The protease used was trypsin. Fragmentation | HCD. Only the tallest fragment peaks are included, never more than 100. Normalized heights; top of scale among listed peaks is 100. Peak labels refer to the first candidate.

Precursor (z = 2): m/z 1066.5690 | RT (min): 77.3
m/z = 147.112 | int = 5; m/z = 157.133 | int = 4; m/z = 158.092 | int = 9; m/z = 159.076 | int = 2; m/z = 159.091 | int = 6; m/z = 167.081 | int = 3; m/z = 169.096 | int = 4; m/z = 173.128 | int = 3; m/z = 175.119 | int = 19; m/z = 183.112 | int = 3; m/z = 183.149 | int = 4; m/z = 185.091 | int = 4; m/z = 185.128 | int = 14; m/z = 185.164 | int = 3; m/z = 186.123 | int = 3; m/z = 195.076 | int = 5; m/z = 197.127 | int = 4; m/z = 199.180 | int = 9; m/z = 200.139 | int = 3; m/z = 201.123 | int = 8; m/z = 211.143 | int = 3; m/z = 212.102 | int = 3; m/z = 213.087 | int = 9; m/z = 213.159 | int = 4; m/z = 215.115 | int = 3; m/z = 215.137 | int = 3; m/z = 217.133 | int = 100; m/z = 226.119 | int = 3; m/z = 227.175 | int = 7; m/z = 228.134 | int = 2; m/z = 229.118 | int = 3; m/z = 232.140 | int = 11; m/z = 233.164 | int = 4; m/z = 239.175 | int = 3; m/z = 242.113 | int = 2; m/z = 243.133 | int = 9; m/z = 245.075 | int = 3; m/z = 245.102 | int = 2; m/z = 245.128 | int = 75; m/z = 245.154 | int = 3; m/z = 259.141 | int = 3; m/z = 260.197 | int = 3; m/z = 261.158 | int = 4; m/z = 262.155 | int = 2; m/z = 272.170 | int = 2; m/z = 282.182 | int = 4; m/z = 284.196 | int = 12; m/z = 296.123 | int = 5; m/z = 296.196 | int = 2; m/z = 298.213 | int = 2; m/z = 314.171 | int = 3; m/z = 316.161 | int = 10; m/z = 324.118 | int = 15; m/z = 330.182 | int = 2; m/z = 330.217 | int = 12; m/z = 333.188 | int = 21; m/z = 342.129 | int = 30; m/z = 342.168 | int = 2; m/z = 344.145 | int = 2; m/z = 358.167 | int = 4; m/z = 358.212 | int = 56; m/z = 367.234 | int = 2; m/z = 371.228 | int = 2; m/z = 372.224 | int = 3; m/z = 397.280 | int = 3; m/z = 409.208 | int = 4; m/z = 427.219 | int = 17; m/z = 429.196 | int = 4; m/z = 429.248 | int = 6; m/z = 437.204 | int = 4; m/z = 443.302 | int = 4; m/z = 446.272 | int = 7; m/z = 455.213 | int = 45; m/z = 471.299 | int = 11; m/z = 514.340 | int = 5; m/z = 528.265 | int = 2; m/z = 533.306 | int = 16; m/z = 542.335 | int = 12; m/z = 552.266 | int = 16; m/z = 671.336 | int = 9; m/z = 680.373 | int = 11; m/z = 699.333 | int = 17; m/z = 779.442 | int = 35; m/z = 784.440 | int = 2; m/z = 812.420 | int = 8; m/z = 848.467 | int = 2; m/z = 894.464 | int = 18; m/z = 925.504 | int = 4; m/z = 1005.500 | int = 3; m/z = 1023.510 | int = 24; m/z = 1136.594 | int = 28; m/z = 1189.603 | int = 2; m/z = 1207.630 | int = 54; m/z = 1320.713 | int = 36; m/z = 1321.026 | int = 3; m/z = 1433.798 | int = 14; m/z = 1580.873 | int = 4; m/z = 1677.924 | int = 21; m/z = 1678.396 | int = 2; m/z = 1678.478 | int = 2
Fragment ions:
217.133: int(PF-CO)
245.128: int(PF)
358.212: int(LPF)
1207.630: y11
455.213: b4
1320.713: y12
779.442: y7
342.129: b3
1136.594: y10
1023.510: y9
333.188: y3
1677.924: y15
175.119: y1
894.464: y8
427.219: a4
699.333: b6
552.266: b5
533.306: y5
324.118: b3-H2O
1433.798: y13
185.128: int(LA)
542.335: int(PFLLA)
471.299: int(LPFL)
680.373: y6
232.140: y2
316.161: y3-NH3
213.087: b2
243.133: int(EL)
671.336: a6
158.092: y1-NH3
199.180: int(LL-CO)
812.420: b7
201.123: int(SI)
446.272: y4
227.175: int(LL)
429.248: y4-NH3
195.076: b2-H2O
157.133: int(LA-CO)
233.164: int(FL-CO)
1580.873: y14
197.127: int(IT-H2O)
925.504: b8
185.091: a2
183.149: int(LP-CO)
437.204: b4-H2O
261.158: int(FL)
429.196: int(AIED)
211.143: int(LP)
215.115: y2-NH3
1005.500: y9-H2O
183.112: int(SI-H2O)
215.137: int(IT)
245.075: int(ED)
173.128: int(SI-CO)
314.171: int(AIE)
344.145: int(EDV)
298.213: int(LLA)
159.076: int(TG)
Call: [Gln->pyro-Glu]-QTELPFLLAIEDVFSITGR
Estimated probability: 99%
Not ruled out: nothing close
Modifications: cyclisation to pyroglutamate on the N-terminus | Elemental formula: C99H154N22O30 | Monoisotopic mass: 2131.1201 Da | Precursor error: +1.6 ppm | Bond coverage: 17 of 18 | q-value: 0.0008 | Precursor neutral mass: 2131.123 Da